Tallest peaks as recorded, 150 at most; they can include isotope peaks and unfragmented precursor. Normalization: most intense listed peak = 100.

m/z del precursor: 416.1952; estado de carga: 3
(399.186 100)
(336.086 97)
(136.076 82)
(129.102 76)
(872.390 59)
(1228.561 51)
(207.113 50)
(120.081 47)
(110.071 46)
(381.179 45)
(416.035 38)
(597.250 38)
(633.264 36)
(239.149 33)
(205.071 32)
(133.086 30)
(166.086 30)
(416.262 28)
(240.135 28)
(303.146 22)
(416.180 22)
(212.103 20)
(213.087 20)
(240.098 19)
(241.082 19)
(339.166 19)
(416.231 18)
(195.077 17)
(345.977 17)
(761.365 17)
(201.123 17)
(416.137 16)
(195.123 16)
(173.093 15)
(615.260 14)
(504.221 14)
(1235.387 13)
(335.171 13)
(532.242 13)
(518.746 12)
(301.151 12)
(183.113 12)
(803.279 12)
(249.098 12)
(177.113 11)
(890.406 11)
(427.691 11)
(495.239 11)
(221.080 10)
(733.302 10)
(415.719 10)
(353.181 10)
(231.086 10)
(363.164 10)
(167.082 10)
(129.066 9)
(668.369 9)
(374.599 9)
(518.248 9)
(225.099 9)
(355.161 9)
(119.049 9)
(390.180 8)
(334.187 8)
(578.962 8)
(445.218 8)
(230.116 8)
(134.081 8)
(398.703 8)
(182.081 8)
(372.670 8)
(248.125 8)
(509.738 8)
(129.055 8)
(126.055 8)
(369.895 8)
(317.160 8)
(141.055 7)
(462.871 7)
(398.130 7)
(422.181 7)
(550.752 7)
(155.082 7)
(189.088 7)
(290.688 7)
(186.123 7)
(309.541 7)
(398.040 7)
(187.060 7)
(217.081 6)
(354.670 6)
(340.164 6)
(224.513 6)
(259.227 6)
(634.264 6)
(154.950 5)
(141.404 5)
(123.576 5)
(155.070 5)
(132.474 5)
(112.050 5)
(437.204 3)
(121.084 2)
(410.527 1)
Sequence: QEVEKENSHF
Confidence: 99%
Other contenders: nothing close
PTMs: none
Formula: C53H79N15O20
Calculated mass: 1245.5626 Da
Precursor mass error: +1.0 ppm
Matched intensity: 26%
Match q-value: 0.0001
Protein: Tubulin-specific chaperone C (TBCC, Q15814)
Neutral mass: 1245.564 Da
Stretches of unproven order: Q1-E2
Peak assignments: y1 = 166.09; y2 = 303.15; y3 = 390.18; y4 = 504.22; y5 = 633.26; y6 = 761.37; y6^2 = 381.18; y7 = 890.41; y8^2 = 495.24; y5-H2O = 615.26; y6-NH3^2 = 372.67; y7-H2O = 872.39; y9-H2O^2 = 550.75; b2-H2O = 240.10; b2-NH3 = 241.08; b3-H2O = 339.17; b9-H2O^2 = 532.24; a2 = 230.12; imm(H) = 110.07; imm(F) = 120.08; imm(F) isotope = 121.08; y5 isotope = 634.26

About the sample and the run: The sample was sourced from Homo sapiens. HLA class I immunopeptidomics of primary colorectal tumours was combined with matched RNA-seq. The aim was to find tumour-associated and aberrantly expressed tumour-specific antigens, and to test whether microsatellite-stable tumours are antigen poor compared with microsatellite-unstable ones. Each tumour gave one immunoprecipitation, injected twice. Experimental condition: material: primary tumor tissue (sigmoid colon); clinical group: colon adenocarcinoma; extract: HLA class I peptides (W6/32 immunoprecipitation). Protease: none. Instrument | Orbitrap Ascend.